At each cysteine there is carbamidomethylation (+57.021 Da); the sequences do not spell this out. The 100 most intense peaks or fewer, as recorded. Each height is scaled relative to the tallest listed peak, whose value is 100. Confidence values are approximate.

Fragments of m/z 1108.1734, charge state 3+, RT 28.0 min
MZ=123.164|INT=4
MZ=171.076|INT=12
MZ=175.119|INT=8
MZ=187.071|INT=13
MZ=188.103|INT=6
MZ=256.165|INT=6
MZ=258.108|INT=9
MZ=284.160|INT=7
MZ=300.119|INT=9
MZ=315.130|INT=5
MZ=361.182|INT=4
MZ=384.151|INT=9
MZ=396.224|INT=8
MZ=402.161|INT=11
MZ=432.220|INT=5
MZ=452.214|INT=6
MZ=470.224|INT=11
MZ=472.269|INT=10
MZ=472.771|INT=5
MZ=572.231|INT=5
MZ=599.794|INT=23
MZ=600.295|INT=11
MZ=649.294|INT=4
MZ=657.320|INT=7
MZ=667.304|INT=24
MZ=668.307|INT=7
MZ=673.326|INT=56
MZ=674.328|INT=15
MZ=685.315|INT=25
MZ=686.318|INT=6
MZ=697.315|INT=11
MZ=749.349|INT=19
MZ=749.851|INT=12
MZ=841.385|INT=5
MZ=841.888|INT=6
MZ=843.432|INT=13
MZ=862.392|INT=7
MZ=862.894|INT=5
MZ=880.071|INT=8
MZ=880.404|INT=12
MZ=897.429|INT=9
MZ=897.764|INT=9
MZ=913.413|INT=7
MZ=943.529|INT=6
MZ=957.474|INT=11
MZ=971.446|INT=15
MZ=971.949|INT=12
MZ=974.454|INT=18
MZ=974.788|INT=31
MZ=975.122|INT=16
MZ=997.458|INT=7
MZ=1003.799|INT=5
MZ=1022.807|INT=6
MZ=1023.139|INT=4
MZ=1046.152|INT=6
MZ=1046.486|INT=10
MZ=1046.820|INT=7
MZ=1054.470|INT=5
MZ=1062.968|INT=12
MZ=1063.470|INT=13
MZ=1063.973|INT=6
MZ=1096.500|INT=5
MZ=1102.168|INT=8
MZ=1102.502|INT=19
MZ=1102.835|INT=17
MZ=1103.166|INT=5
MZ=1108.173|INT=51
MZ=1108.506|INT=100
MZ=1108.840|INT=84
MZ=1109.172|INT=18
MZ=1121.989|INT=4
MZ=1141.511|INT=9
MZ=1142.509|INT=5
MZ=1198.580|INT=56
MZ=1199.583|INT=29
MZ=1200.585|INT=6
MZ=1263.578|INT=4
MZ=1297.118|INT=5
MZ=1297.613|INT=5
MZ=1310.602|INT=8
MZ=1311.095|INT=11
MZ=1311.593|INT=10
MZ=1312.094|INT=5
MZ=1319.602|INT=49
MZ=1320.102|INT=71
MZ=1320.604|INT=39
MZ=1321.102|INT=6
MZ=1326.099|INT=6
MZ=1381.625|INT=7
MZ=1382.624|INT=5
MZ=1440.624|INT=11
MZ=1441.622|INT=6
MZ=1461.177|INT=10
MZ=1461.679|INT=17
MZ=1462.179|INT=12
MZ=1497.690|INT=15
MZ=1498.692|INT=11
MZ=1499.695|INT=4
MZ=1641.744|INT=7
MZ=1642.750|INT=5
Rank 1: GEAGSP[Oxidation]GIP[Oxidation]GPKGEDGKDGSP[Oxidation]GEP[Oxidation]GANGLP[Oxidation]GAAGER, medium
Ions assigned: precursor(3+)+i (1108.506) | precursor(3+)+2i (1108.840) | y28(2+)+i (1320.102) | y13 (1198.580) | y7 (673.326) | precursor(3+) (1108.173) | y28(2+) (1319.602) | y28(2+)+2i (1320.604) | y13+i (1199.583) | b8 (685.315) | b8-H2O (667.304) | y13(2+) (599.794) | precursor-NH3(3+) (1102.502) | y16(2+) (749.349) | precursor(3+)+3i (1109.172) | y31(2+)+i (1461.679) | precursor-NH3(3+)+i (1102.835) | y16 (1497.690) | y21(2+) (971.446) | y7+i (674.328) | y9 (843.432) | b23(2+)+i (1063.470) | b2 (187.071) | P[Oxidation]G internal (171.076) | y16(2+)+i (749.851) | y21(2+)+i (971.949) | b23(2+) (1062.968) | y31(2+)+2i (1462.179) | y10 (957.474) | b5 (402.161) | y16+i (1498.692) | y13(2+)+i (600.295) | y34(3+)+i (1046.486) | y31(2+) (1461.177) | b3 (258.108) | P[Oxidation]GE internal (300.119) | b5-H2O (384.151) | precursor-H2O(3+) (1102.168) | P[Oxidation]GPK internal (396.224) | y14-NH3 (1310.602) | y1 (175.119) | P[Oxidation]GI internal (284.160) | b15 (1381.625) | b8-H2O+i (668.307) | b20(2+) (913.413) | y18 (1641.744) | a8 (657.320) | y34(3+)+2i (1046.820) | y13+2i (1200.585) | b8+i (686.318) | b23(2+)+2i (1063.973) | b18(2+)+i (841.888) | y28(2+)+3i (1321.102) | y34(3+) (1046.152) | y18+i (1642.750) | precursor-NH3(3+)+2i (1103.166) | y4 (432.220) | b4 (315.130) | b15+i (1382.624) | b7 (572.231) | b18(2+) (841.385) | y24(2+) (1121.989) | y3 (361.182) | y16+2i (1499.695)

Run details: Sampled organism(s): Mus musculus. Experimental condition: treatment: pulsed SILAC heavy lysine diet. Proteins were proteolysed with trypsin. Method used for fragmentation: HCD.